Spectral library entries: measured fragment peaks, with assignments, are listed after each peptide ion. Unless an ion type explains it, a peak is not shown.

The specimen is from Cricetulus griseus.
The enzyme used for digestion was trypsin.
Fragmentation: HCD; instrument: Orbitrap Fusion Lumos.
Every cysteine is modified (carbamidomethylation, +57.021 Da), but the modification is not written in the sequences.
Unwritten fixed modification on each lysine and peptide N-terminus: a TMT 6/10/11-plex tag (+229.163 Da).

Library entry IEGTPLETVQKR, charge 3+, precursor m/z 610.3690
175.119   27 "y1"
230.170   100 "cleaved tag"
315.260   19 "a1"
343.255   21 "b1"
430.780   23 "y5^2+"
472.297   24 "b2"
515.351   8 "y2-NH3"
529.319   16 "b3"
600.370   33 "y8^2+"
602.372   16 "a4"
612.356   16 "b4-H2O"
630.367   70 "b4"
643.409   19 "y3-NH3"
679.405   18 "y10^2+"
742.478   9 "y4-NH3"
743.926   32 "y11^2+"
840.504   17 "b6"
843.526   10 "y5-NH3"
860.552   13 "y5"
969.547   17 "b7"
989.596   11 "y6"
1070.595   8 "b8"
1182.706   9 "y8-NH3"
1199.731   39 "y8"
1357.800   8 "y10"
Chance of being right: 99%

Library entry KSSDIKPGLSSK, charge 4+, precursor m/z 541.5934
230.170   98 "cleaved tag"
376.276   52 "y1"
438.763   76 "b4^2+"
449.625   19 "b6^3+"
463.308   16 "y2"
550.341   34 "y3"
587.883   16 "y7^2+"
644.424   34 "y8^2+"
673.935   17 "b6^2+"
720.446   19 "y5"
817.499   100 "y6"
876.521   26 "b4"
Chance of being right: 99%

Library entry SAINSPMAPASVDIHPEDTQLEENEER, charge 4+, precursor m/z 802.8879
141.102   9 "internal AP-CO"
169.097   10 "internal AP"
175.119   7 "y1"
201.105   8 "internal PM-CO"
229.100   10 "internal PM"
256.129   8 "internal PAS"
300.138   6 "internal PMA"
302.135   6 "internal SVD"
304.161   9 "y2"
388.240   22 "b2"
470.224   25 "internal PASVD"
501.324   34 "b3"
547.248   8 "y4"
615.366   47 "b4"
674.404   14 "a5"
676.290   9 "y5"
684.388   47 "b5-H2O"
702.398   62 "b5"
805.333   9 "y6"
813.358   6 "y13^2+"
902.497   6 "a7"
918.417   8 "y7"
930.492   17 "b7"
1001.529   10 "b8"
1104.506   6 "y19^2+"
1147.523   26 "y9"
1262.551   10 "y10"
1391.594   7 "y11"
1471.625   8 "y12-NH3"
1488.646   100 "y12"
1625.705   17 "y13"
Chance of being right: 99%

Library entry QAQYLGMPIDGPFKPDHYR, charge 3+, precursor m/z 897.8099
136.076   12 "Y immonium"
175.119   28 "y1"
200.103   7 "internal AQ"
230.170   100 "cleaved tag"
326.171   7 "internal PID"
330.234   13 "a1"
358.230   30 "b1"
429.266   21 "b2"
458.214   9 "y3-NH3"
475.241   78 "y3"
529.330   8 "a3"
557.325   50 "b3"
659.408   12 "internal GPFK"
673.365   48 "y9^2+"
687.322   22 "y5"
692.393   14 "a4"
720.388   48 "b4"
833.473   26 "b5"
835.948   9 "y12^2+"
890.494   69 "b6"
993.540   12 "a7"
1021.534   32 "b7"
1328.696   8 "b10-H2O"
1345.723   39 "y9"
1346.707   16 "b10"
1460.752   7 "y10"
1670.887   13 "y12"
Chance of being right: 99%

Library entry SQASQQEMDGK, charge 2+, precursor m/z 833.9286
230.170   100 "cleaved tag"
289.207   8 "a1"
317.202   18 "b1"
376.276   20 "y1"
417.266   9 "a2"
433.297   65 "y2"
445.261   23 "b2"
488.303   8 "a3"
516.298   15 "b3"
548.324   11 "y3"
603.330   14 "b4"
679.365   13 "y4"
703.395   8 "a5"
731.389   17 "b5"
808.407   11 "y5"
859.447   16 "b6"
936.466   8 "y6"
988.489   17 "b7"
1151.557   11 "y8"
1222.595   8 "y9"
1234.558   19 "b9"
Chance of being right: 99%

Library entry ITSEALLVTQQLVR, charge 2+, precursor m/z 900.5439
175.119   23 "y1"
230.170   100 "cleaved tag"
315.260   20 "a1"
343.255   18 "b1"
444.302   8 "b2"
531.335   5 "b3"
632.385   5 "a4"
660.377   10 "b4"
731.414   15 "b5"
844.500   22 "b6"
957.585   16 "b7"
1056.649   5 "b8"
1057.653   6 "b8 M+1"
1140.706   8 "y10"
1356.784   5 "y12"
1457.837   7 "y13"
Chance of being right: 99%